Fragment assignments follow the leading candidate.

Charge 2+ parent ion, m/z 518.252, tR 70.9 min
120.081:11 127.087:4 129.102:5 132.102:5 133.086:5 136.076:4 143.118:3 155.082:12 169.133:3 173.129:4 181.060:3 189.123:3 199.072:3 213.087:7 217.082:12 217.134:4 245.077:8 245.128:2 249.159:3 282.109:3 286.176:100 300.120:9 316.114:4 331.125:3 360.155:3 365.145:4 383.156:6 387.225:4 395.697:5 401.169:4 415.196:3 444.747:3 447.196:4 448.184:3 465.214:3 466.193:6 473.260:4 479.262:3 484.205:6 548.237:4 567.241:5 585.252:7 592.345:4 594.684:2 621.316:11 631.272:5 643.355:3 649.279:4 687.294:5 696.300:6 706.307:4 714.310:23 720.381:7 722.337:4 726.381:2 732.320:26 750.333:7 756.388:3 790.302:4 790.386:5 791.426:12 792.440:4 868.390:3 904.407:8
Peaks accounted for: immonium F at 120.08, int(PG-CO) at 127.09, y1 at 132.10, int(PG) at 155.08, y2 at 189.12, int(PD) at 213.09, a2 at 217.13, b2 at 245.13, int(PDS-H2O) at 282.11, y3 at 286.18, int(PDS) at 300.12, b3 at 360.16, y4 at 387.23, int(PDST) at 401.17, b5 at 548.24, b6-H2O at 631.27, b6 at 649.28, a7 at 722.34, b7-H2O at 732.32, b7 at 750.33, b9 at 904.41
Putative peptide: FPDSTTTPGL (0.99)
Modified residues: none | Formula: C46H70N10O17 | Explained intensity: 51% | Bond coverage: 7 of 9 | From protein: Mucin-12 (MUC12, Q9UKN1) | Protein's organism: Homo sapiens | Measured neutral mass: 1034.489 Da | Order not fixed by the main ion series: F1-P2, S4-T5

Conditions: The sample was obtained from Homo sapiens. Sample details: material: primary tumor tissue (rectum); clinical group: rectum adenocarcinoma; extract: HLA class I peptides (W6/32 immunoprecipitation). Take into account that no protease digestion was applied to these peptides. Acquired on Orbitrap Ascend.